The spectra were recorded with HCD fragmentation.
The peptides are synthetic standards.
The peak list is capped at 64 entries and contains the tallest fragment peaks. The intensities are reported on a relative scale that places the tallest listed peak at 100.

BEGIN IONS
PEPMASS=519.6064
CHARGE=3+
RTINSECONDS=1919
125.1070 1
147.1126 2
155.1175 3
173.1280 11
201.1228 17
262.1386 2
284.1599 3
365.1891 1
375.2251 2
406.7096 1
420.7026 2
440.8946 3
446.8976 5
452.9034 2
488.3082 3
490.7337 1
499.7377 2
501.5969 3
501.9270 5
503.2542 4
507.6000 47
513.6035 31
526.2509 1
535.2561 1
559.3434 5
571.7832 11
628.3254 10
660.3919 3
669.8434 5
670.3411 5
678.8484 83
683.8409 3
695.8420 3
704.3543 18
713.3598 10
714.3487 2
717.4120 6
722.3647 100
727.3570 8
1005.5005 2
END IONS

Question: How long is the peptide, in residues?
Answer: Residue count: 14.

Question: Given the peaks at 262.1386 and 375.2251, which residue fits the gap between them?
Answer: It works out to 113.0865, which fits leucine or isoleucine (L/I) (residue mass 113.0841).

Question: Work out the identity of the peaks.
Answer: 147.1126 -> y(1), 262.1386 -> y(2), 375.2251 -> y(3), 488.3082 -> y(4), 559.3434 -> y(5), 660.3919 -> y(6), 717.4120 -> y(7), 1005.5005 -> y(9), 503.2542 -> y(9)^2+, 571.7832 -> y(10)^2+, 628.3254 -> y(11)^2+, 678.8484 -> y(12)^2+, 452.9034 -> y(12)^3+, 722.3647 -> y(13)^2+, 201.1228 -> b(2), 420.7026 -> b(7)^2+, 499.7377 -> b(9)^2+, 535.2561 -> b(10)^2+, 669.8434 -> y(12)-H2O^2+, 670.3411 -> y(12)-NH3^2+, 713.3598 -> y(13)-H2O^2+, 284.1599 -> b(3)-H2O, 490.7337 -> b(9)-H2O^2+, 526.2509 -> b(10)-H2O^2+, 173.1280 -> a(2), 513.6035 -> p-H2O^3+

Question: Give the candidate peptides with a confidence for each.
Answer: LSTLHC(+57.02)QGTALLDK (99%)